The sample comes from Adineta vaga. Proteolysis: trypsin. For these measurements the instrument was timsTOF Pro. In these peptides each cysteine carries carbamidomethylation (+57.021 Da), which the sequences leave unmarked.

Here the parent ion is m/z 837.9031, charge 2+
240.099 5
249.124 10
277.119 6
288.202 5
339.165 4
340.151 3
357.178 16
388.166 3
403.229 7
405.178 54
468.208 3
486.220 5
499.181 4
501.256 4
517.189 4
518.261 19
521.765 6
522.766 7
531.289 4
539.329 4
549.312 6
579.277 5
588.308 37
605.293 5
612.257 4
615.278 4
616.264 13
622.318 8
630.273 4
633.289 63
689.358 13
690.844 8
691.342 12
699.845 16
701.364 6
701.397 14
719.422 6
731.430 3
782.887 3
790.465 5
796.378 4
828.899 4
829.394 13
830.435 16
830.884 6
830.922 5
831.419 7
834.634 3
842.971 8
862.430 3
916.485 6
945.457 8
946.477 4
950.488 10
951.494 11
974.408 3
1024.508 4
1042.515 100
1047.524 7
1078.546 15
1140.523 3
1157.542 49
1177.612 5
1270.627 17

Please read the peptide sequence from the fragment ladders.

The 2+ precursor at m/z 837.9031 corresponds to a neutral mass of 1673.792 Da.

For the y series, read from the C-terminus and start from water plus a proton (19.018):
y2 288.202: +269.184 = possibly L/I + R (order not shown)
y3 403.229: +115.027 = D
y4 531.289: +128.060 = Q
y5 588.308: +57.019 = G
y6 701.397: +113.089 = L/I
y7 830.435: +129.038 = E
y8 945.457: +115.022 = D
y9 1042.515: +97.058 = P
y10 1157.542: +115.027 = D
y11 1270.627: +113.085 = L/I
Going from the last y ion to the whole peptide (MH+): 404.17 = residues not identified by this step

b series | from N-terminus | start H+ (1.007):
b2 277.119: +276.112 = possibly E + F (order not shown)
b3 405.178: +128.059 = Q
b4 518.261: +113.083 = L/I
b5 633.289: +115.028 = D
b? 974.408: +341.119 = residues not identified by this step

Partial sequence: <gap 276.112>QLDPDELGQD<gap 269.184>. L stands for leucine or isoleucine, which have the same mass.

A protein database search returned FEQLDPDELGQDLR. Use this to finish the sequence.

276.112 Da is FE, whose residues add up to 276.111.
269.184 Da is LR, whose residues add up to 269.185.
Total: 1673.790 Da calculated, 1673.792 Da from the precursor.

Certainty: firm
Ions assigned: y2 +LR at 288.202, y3 +D at 403.229, y4 +Q at 531.289, y5 +G at 588.308, y6 +L at 701.397, y7 +E at 830.435, y8 +D at 945.457, y9 +P at 1042.515, y9++ at 521.765, y10 +D at 1157.542, y10++ at 579.277, y11 +L at 1270.627, y12++ +Q at 699.845, b2 +FE at 277.119, b3 +Q at 405.178, b4 +L at 518.261, b5 +D at 633.289, b8 +PDE at 974.408, y9-H2O at 1024.508, y10-NH3 at 1140.523, y12-H2O++ at 690.844, y12-NH3++ at 691.342, b5-H2O at 615.278, b5-NH3 at 616.264, a2 at 249.124, a5 at 605.293, precursor-H2O++ at 828.899, precursor-NH3++ at 829.394, QLD internal at 357.178, EQLD internal at 486.220